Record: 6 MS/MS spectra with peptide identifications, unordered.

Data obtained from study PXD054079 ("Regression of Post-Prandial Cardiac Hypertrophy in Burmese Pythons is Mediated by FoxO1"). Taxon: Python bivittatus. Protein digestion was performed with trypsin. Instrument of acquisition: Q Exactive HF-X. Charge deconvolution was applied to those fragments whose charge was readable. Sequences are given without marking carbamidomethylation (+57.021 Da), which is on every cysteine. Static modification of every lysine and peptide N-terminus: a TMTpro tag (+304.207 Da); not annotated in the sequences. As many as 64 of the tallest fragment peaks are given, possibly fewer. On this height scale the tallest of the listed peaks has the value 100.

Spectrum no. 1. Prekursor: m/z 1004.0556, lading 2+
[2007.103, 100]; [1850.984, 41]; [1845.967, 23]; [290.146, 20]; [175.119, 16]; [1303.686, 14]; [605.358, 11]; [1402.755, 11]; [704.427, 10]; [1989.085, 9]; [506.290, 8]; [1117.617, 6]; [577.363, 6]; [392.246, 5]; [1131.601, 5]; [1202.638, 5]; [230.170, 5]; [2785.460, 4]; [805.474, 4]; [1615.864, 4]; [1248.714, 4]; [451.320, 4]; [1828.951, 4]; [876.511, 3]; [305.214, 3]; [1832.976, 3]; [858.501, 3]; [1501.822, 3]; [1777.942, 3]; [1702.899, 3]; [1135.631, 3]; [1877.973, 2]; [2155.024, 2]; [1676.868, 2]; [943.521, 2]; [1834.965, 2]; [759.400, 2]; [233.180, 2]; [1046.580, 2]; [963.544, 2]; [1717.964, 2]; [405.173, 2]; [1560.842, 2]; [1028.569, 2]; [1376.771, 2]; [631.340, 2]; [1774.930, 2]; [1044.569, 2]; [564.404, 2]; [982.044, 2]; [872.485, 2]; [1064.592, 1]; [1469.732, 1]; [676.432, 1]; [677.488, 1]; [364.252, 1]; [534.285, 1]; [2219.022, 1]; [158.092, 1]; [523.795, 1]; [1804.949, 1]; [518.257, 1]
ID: SNVVTASTAIQLLDDR
Reliability: confident
Runners-up: none
Monoisotopic mass: 2006.0969 Da | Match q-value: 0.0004 | Taxon: Python bivittatus | Measured neutral mass: 2006.097 Da | Order not fixed by the main ion series: none
Peak annotations:
[2007.103, 100] "precursor"; [1850.984, 41] "unknown"; [1845.967, 23] "unknown"; [290.146, 20] "y2"; [175.119, 16] "y1"; [1303.686, 14] "y12"; [605.358, 11] "b3"; [1402.755, 11] "y13"; [704.427, 10] "b4"; [1989.085, 9] "unknown"; [506.290, 8] "b2"; [1117.617, 6] "b9-H2O"; [577.363, 6] "a3"; [392.246, 5] "b1"; [1131.601, 5] "y10"; [1202.638, 5] "y11"; [230.170, 5] "unknown"; [2785.460, 4] "unknown"; [805.474, 4] "b5"; [1615.864, 4] "y15"; [1248.714, 4] "b10"; [451.320, 4] "unknown"; [1828.951, 4] "unknown"; [876.511, 3] "b6"; [305.214, 3] "whole tag"; [1832.976, 3] "unknown"; [858.501, 3] "b6-H2O"; [1501.822, 3] "y14"; [1777.942, 3] "unknown"; [1702.899, 3] "unknown"; [1135.631, 3] "b9"; [1877.973, 2] "unknown"; [2155.024, 2] "unknown"; [1676.868, 2] "unknown"; [943.521, 2] "y8"; [1834.965, 2] "unknown"; [759.400, 2] "y6"; [233.180, 2] "unknown"; [1046.580, 2] "b8-H2O"; [963.544, 2] "b7"; [1717.964, 2] "b14"; [405.173, 2] "y3"; [1560.842, 2] "unknown"; [1028.569, 2] "unknown"; [1376.771, 2] "b11"; [631.340, 2] "y5"; [1774.930, 2] "unknown"; [1044.569, 2] "y9"; [564.404, 2] "unknown"; [982.044, 2] "unknown"; [872.485, 2] "y7"; [1064.592, 1] "b8"; [1469.732, 1] "unknown"; [676.432, 1] "a4"; [677.488, 1] "unknown"; [364.252, 1] "a1"; [534.285, 1] "unknown"; [2219.022, 1] "unknown"; [158.092, 1] "y1-NH3"; [523.795, 1] "unknown"; [1804.949, 1] "unknown"; [518.257, 1] "y4"

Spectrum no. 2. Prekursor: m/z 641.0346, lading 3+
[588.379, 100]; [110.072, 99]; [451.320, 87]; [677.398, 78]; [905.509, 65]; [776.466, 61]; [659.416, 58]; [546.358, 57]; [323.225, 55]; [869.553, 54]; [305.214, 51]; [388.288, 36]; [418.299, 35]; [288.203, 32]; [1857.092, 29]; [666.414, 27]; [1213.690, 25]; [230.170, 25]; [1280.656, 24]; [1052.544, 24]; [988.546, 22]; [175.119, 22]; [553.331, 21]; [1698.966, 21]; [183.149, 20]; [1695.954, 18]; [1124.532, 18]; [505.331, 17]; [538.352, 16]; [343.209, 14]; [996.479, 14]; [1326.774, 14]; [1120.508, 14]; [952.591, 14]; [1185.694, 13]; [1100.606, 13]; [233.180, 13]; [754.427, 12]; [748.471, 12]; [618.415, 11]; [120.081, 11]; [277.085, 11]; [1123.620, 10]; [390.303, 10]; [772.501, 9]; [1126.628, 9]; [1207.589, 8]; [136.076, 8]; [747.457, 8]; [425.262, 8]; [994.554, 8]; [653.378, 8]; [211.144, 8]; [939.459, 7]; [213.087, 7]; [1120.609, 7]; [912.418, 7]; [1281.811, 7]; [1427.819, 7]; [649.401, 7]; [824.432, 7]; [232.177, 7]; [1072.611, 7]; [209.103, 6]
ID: LQMVEM[+15.9949]PLAHK
Reliability: confident
Runners-up: none
Monoisotopic mass: 1920.0822 Da | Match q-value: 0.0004 | Taxon: Python bivittatus | Measured neutral mass: 1920.082 Da | Order not fixed by the main ion series: none
Peak annotations:
[588.379, 100] "y2"; [110.072, 99] "imm. H"; [451.320, 87] "y1"; [677.398, 78] "b3"; [905.509, 65] "b5"; [776.466, 61] "b4"; [659.416, 58] "y3"; [546.358, 57] "b2"; [323.225, 55] "unknown"; [869.553, 54] "y5"; [305.214, 51] "whole tag"; [388.288, 36] "unknown"; [418.299, 35] "b1"; [288.203, 32] "unknown"; [1857.092, 29] "unknown"; [666.414, 27] "unknown"; [1213.690, 25] "unknown"; [230.170, 25] "unknown"; [1280.656, 24] "unknown"; [1052.544, 24] "b6"; [988.546, 22] "b6-CH4SO"; [175.119, 22] "unknown"; [553.331, 21] "unknown"; [1698.966, 21] "unknown"; [183.149, 20] "int(PL-CO)"; [1695.954, 18] "unknown"; [1124.532, 18] "unknown"; [505.331, 17] "unknown"; [538.352, 16] "unknown"; [343.209, 14] "unknown"; [996.479, 14] "unknown"; [1326.774, 14] "unknown"; [1120.508, 14] "unknown"; [952.591, 14] "y6-CH4SO"; [1185.694, 13] "unknown"; [1100.606, 13] "unknown"; [233.180, 13] "unknown"; [754.427, 12] "unknown"; [748.471, 12] "a4"; [618.415, 11] "unknown"; [120.081, 11] "unknown"; [277.085, 11] "int(EM[+15.9949])"; [1123.620, 10] "unknown"; [390.303, 10] "a1"; [772.501, 9] "y4"; [1126.628, 9] "unknown"; [1207.589, 8] "unknown"; [136.076, 8] "unknown"; [747.457, 8] "unknown"; [425.262, 8] "unknown"; [994.554, 8] "unknown"; [653.378, 8] "unknown"; [211.144, 8] "int(PL)"; [939.459, 7] "unknown"; [213.087, 7] "unknown"; [1120.609, 7] "unknown"; [912.418, 7] "unknown"; [1281.811, 7] "unknown"; [1427.819, 7] "unknown"; [649.401, 7] "a3"; [824.432, 7] "unknown"; [232.177, 7] "unknown"; [1072.611, 7] "unknown"; [209.103, 6] "int(AH)"

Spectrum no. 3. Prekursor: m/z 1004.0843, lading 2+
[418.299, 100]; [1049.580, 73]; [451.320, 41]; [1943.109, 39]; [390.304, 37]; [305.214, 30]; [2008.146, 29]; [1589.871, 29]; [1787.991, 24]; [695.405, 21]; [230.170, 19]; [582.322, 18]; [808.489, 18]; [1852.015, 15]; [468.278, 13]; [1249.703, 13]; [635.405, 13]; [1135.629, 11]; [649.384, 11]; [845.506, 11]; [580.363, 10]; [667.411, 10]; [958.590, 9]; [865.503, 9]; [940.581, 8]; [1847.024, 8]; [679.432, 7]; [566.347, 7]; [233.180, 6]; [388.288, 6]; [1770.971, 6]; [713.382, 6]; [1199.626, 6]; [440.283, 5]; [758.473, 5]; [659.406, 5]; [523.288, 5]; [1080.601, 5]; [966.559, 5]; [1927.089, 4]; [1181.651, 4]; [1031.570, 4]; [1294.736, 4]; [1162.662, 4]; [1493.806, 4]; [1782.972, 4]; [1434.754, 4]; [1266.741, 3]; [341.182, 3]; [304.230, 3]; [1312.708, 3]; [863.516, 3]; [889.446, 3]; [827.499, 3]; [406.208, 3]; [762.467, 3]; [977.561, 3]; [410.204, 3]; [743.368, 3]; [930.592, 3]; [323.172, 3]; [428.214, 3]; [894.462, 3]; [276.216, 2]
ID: IPGSVSIPSGEVEK
Reliability: confident
Runners-up: none
Monoisotopic mass: 2006.1545 Da | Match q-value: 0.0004 | Taxon: Python bivittatus | Measured neutral mass: 2006.154 Da | Order not fixed by the main ion series: P2-S4, P8-S9, G10-E11
Peak annotations:
[418.299, 100] "b1"; [1049.580, 73] "y7"; [451.320, 41] "y1"; [1943.109, 39] "unknown"; [390.304, 37] "a1"; [305.214, 30] "whole tag"; [2008.146, 29] "unknown"; [1589.871, 29] "y13"; [1787.991, 24] "unknown"; [695.405, 21] "unknown"; [230.170, 19] "unknown"; [582.322, 18] "unknown"; [808.489, 18] "unknown"; [1852.015, 15] "unknown"; [468.278, 13] "unknown"; [1249.703, 13] "y9"; [635.405, 13] "unknown"; [1135.629, 11] "unknown"; [649.384, 11] "unknown"; [845.506, 11] "b6"; [580.363, 10] "y2"; [667.411, 10] "unknown"; [958.590, 9] "b7"; [865.503, 9] "y5"; [940.581, 8] "b7-H2O"; [1847.024, 8] "unknown"; [679.432, 7] "y3"; [566.347, 7] "unknown"; [233.180, 6] "unknown"; [388.288, 6] "unknown"; [1770.971, 6] "unknown"; [713.382, 6] "unknown"; [1199.626, 6] "unknown"; [440.283, 5] "unknown"; [758.473, 5] "b5"; [659.406, 5] "b4"; [523.288, 5] "unknown"; [1080.601, 5] "unknown"; [966.559, 5] "unknown"; [1927.089, 4] "unknown"; [1181.651, 4] "unknown"; [1031.570, 4] "y7-H2O"; [1294.736, 4] "unknown"; [1162.662, 4] "y8"; [1493.806, 4] "unknown"; [1782.972, 4] "unknown"; [1434.754, 4] "unknown"; [1266.741, 3] "unknown"; [341.182, 3] "int(PGSV)"; [304.230, 3] "unknown"; [1312.708, 3] "unknown"; [863.516, 3] "unknown"; [889.446, 3] "unknown"; [827.499, 3] "b6-H2O"; [406.208, 3] "unknown"; [762.467, 3] "unknown"; [977.561, 3] "unknown"; [410.204, 3] "unknown"; [743.368, 3] "unknown"; [930.592, 3] "a7"; [323.172, 3] "unknown"; [428.214, 3] "int(PGSVS)"; [894.462, 3] "unknown"; [276.216, 2] "unknown"

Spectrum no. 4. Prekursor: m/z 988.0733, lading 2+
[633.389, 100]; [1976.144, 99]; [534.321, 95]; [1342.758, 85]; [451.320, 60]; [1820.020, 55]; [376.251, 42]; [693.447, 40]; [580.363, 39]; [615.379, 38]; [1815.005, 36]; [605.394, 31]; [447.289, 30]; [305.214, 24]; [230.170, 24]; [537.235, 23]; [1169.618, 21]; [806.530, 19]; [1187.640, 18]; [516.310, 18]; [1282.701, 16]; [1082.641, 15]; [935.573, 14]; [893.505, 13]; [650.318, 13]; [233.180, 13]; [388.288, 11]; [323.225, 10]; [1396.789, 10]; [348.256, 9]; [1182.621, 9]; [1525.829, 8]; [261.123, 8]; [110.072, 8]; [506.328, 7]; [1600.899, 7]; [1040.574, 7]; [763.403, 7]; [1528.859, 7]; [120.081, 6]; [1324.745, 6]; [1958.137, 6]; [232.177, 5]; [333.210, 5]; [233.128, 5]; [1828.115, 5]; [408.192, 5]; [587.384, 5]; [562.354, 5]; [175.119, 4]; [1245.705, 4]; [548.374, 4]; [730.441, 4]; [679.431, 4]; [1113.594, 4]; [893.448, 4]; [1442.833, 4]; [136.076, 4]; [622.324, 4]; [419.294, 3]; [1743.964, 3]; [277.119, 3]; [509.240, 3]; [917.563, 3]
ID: AASVPYFEILEK
Reliability: confident
Runners-up: none
Monoisotopic mass: 1974.1323 Da | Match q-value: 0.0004 | Taxon: Python bivittatus | Measured neutral mass: 1974.132 Da | Order not fixed by the main ion series: none
Peak annotations:
[633.389, 100] "b4"; [1976.144, 99] "unknown"; [534.321, 95] "b3"; [1342.758, 85] "y8"; [451.320, 60] "y1"; [1820.020, 55] "unknown"; [376.251, 42] "b1"; [693.447, 40] "y3"; [580.363, 39] "y2"; [615.379, 38] "b4-H2O"; [1815.005, 36] "unknown"; [605.394, 31] "a4"; [447.289, 30] "b2"; [305.214, 24] "whole tag"; [230.170, 24] "unknown"; [537.235, 23] "int(PYFE)"; [1169.618, 21] "b8"; [806.530, 19] "y4"; [1187.640, 18] "unknown"; [516.310, 18] "b3-H2O"; [1282.701, 16] "b9"; [1082.641, 15] "y6"; [935.573, 14] "y5"; [893.505, 13] "b6"; [650.318, 13] "int(PYFEI)"; [233.180, 13] "unknown"; [388.288, 11] "unknown"; [323.225, 10] "unknown"; [1396.789, 10] "unknown"; [348.256, 9] "a1"; [1182.621, 9] "unknown"; [1525.829, 8] "unknown"; [261.123, 8] "int(PY)"; [110.072, 8] "unknown"; [506.328, 7] "a3"; [1600.899, 7] "unknown"; [1040.574, 7] "b7"; [763.403, 7] "int(PYFEIL)"; [1528.859, 7] "y10"; [120.081, 6] "imm. F"; [1324.745, 6] "y8-H2O"; [1958.137, 6] "unknown"; [232.177, 5] "unknown"; [333.210, 5] "unknown"; [233.128, 5] "int(PY-CO)"; [1828.115, 5] "unknown"; [408.192, 5] "int(PYF)"; [587.384, 5] "unknown"; [562.354, 5] "y2-H2O"; [175.119, 4] "unknown"; [1245.705, 4] "y7"; [548.374, 4] "unknown"; [730.441, 4] "b5"; [679.431, 4] "unknown"; [1113.594, 4] "unknown"; [893.448, 4] "unknown"; [1442.833, 4] "unknown"; [136.076, 4] "imm. Y"; [622.324, 4] "unknown"; [419.294, 3] "a2"; [1743.964, 3] "unknown"; [277.119, 3] "int(FE)"; [509.240, 3] "unknown"; [917.563, 3] "y5-H2O"

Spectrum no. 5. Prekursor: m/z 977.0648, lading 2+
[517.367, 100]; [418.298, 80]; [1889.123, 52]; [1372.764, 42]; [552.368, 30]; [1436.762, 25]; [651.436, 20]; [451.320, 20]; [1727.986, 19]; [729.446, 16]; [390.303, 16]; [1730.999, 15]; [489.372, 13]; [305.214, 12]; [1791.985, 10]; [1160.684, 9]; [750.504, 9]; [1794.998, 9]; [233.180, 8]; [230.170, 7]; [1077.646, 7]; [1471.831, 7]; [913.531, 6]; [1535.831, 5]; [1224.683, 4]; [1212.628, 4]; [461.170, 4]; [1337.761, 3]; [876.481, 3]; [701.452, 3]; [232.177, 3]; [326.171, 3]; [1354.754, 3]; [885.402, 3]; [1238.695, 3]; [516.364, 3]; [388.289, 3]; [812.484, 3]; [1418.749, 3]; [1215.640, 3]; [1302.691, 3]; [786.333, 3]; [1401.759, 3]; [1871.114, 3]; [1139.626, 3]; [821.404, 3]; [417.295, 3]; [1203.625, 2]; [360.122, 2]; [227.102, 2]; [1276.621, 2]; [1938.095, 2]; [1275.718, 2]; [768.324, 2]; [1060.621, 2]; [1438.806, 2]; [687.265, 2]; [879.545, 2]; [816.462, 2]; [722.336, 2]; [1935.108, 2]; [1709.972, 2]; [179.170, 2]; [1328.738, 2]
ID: LVPDM[+15.9949]TPEVVTK
Reliability: confident
Runners-up: none
Monoisotopic mass: 1952.1149 Da | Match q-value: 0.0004 | Taxon: Python bivittatus | Measured neutral mass: 1952.115 Da | Order not fixed by the main ion series: P3-D4, T6-P7
Peak annotations:
[517.367, 100] "b2"; [418.298, 80] "b1"; [1889.123, 52] "unknown"; [1372.764, 42] "y10-CH4SO"; [552.368, 30] "y2"; [1436.762, 25] "y10"; [651.436, 20] "y3"; [451.320, 20] "y1"; [1727.986, 19] "unknown"; [729.446, 16] "b4"; [390.303, 16] "a1"; [1730.999, 15] "unknown"; [489.372, 13] "a2"; [305.214, 12] "whole tag"; [1791.985, 10] "unknown"; [1160.684, 9] "y8-CH4SO"; [750.504, 9] "y4"; [1794.998, 9] "unknown"; [233.180, 8] "unknown"; [230.170, 7] "unknown"; [1077.646, 7] "y7"; [1471.831, 7] "y11-CH4SO"; [913.531, 6] "b6-CH4SO"; [1535.831, 5] "y11"; [1224.683, 4] "y8"; [1212.628, 4] "unknown"; [461.170, 4] "int(PDM[+15.9949]T)"; [1337.761, 3] "b10-CH4SO"; [876.481, 3] "b5"; [701.452, 3] "a4"; [232.177, 3] "unknown"; [326.171, 3] "int(PEV)"; [1354.754, 3] "unknown"; [885.402, 3] "unknown"; [1238.695, 3] "b9-CH4SO"; [516.364, 3] "unknown"; [388.289, 3] "unknown"; [812.484, 3] "b5-CH4SO"; [1418.749, 3] "y10-H2O"; [1215.640, 3] "unknown"; [1302.691, 3] "b9"; [786.333, 3] "unknown"; [1401.759, 3] "b10"; [1871.114, 3] "unknown"; [1139.626, 3] "b8-CH4SO"; [821.404, 3] "unknown"; [417.295, 3] "unknown"; [1203.625, 2] "b8"; [360.122, 2] "int(PDM[+15.9949])"; [227.102, 2] "int(PE)"; [1276.621, 2] "unknown"; [1938.095, 2] "unknown"; [1275.718, 2] "y9-CH4SO"; [768.324, 2] "unknown"; [1060.621, 2] "y7-NH3"; [1438.806, 2] "b11-CH4SO"; [687.265, 2] "int(PDM[+15.9949]TPE)"; [879.545, 2] "y5"; [816.462, 2] "unknown"; [722.336, 2] "unknown"; [1935.108, 2] "unknown"; [1709.972, 2] "unknown"; [179.170, 2] "unknown"; [1328.738, 2] "unknown"

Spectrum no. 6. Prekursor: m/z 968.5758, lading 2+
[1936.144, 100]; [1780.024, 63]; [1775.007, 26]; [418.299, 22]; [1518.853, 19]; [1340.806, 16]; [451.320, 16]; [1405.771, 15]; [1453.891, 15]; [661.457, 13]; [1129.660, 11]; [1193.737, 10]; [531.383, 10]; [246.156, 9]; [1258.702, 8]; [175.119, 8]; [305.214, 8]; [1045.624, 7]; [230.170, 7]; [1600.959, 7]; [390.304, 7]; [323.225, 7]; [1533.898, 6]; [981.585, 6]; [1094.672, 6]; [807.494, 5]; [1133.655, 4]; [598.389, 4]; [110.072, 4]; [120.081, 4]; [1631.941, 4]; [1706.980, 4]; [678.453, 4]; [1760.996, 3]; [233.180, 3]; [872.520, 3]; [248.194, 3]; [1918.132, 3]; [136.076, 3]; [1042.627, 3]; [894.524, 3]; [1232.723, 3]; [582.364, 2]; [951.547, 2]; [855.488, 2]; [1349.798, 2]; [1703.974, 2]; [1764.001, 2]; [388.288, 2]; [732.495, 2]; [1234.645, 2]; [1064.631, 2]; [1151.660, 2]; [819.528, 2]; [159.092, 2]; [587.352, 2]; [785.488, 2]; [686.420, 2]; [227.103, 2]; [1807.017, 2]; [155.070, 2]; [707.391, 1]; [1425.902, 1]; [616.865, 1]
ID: LLFESGLSVVVLEAR
Reliability: confident
Runners-up: none
Monoisotopic mass: 1935.1366 Da | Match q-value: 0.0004 | Taxon: Python bivittatus | Measured neutral mass: 1935.137 Da | Order not fixed by the main ion series: V11-E13
Peak annotations:
[1936.144, 100] "precursor"; [1780.024, 63] "unknown"; [1775.007, 26] "unknown"; [418.299, 22] "b1"; [1518.853, 19] "y14"; [1340.806, 16] "unknown"; [451.320, 16] "unknown"; [1405.771, 15] "y13"; [1453.891, 15] "unknown"; [661.457, 13] "unknown"; [1129.660, 11] "y11"; [1193.737, 10] "unknown"; [531.383, 10] "b2"; [246.156, 9] "y2"; [1258.702, 8] "y12"; [175.119, 8] "y1"; [305.214, 8] "whole tag"; [1045.624, 7] "unknown"; [230.170, 7] "unknown"; [1600.959, 7] "unknown"; [390.304, 7] "a1"; [323.225, 7] "unknown"; [1533.898, 6] "unknown"; [981.585, 6] "unknown"; [1094.672, 6] "unknown"; [807.494, 5] "b4"; [1133.655, 4] "b8-H2O"; [598.389, 4] "unknown"; [110.072, 4] "unknown"; [120.081, 4] "imm. F"; [1631.941, 4] "unknown"; [1706.980, 4] "unknown"; [678.453, 4] "b3"; [1760.996, 3] "unknown"; [233.180, 3] "unknown"; [872.520, 3] "y8"; [248.194, 3] "unknown"; [1918.132, 3] "unknown"; [136.076, 3] "unknown"; [1042.627, 3] "y10"; [894.524, 3] "b5"; [1232.723, 3] "b9-H2O"; [582.364, 2] "unknown"; [951.547, 2] "b6"; [855.488, 2] "y8-NH3"; [1349.798, 2] "b10"; [1703.974, 2] "unknown"; [1764.001, 2] "unknown"; [388.288, 2] "unknown"; [732.495, 2] "unknown"; [1234.645, 2] "unknown"; [1064.631, 2] "b7"; [1151.660, 2] "b8"; [819.528, 2] "unknown"; [159.092, 2] "unknown"; [587.352, 2] "y5"; [785.488, 2] "y7"; [686.420, 2] "y6"; [227.103, 2] "unknown"; [1807.017, 2] "unknown"; [155.070, 2] "unknown"; [707.391, 1] "unknown"; [1425.902, 1] "unknown"; [616.865, 1] "unknown"